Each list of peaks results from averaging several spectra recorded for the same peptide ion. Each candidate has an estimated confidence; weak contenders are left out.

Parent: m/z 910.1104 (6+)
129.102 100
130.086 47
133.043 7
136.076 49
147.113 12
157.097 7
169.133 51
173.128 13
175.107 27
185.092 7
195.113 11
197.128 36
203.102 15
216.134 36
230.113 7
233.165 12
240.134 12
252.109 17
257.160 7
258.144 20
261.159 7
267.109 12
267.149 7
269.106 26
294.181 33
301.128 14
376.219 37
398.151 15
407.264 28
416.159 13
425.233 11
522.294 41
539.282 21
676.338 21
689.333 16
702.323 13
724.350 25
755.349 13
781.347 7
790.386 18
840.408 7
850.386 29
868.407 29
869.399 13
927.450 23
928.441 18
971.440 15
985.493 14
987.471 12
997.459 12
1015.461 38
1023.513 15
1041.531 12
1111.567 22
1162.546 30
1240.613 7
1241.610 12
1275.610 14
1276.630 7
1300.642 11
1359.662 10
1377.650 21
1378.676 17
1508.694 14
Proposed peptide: TTPPVLDSDGSFFLYSKLTVDKSRWQQGNVFSC(cam)SVMHEALHNHYTQK (prob. 0.90)
Modified residues: carbamidomethylation on C33 | Explained intensity: 58% | Cleavages seen: 14 of 46
Fragment annotation: [(129.102, "y1-H2O+"), (136.076, "Y immonium"), (130.086, "y1-NH3+"), (522.294, "int PPVLD"), (1015.461, "y25+++"), (376.219, "y3+"), (294.181, "int PPV"), (407.264, "int PPVL"), (175.107, "a2+"), (927.450, "y7+"), (1111.567, "y9+"), (676.338, "y5+"), (1377.650, "y11+"), (539.282, "y4+"), (258.144, "y2-NH3+"), (790.386, "y6+"), (928.441, "b17++"), (1378.676, "y11+ M+1"), (689.333, "y11++"), (971.440, "y16++"), (1023.513, "y8-NH3+"), (203.102, "b2+"), (398.151, "int MHE"), (1508.694, "y12+"), (1241.610, "b23-NH3++"), (147.113, "y1+"), (425.233, "int PVLD"), (1359.662, "y11-H2O+"), (1240.613, "y10+"), (185.092, "b2-H2O+"), (257.160, "y2-H2O+"), (133.043, "C(cam) immonium")]

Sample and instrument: The technique used to fragment the peptides was HCD.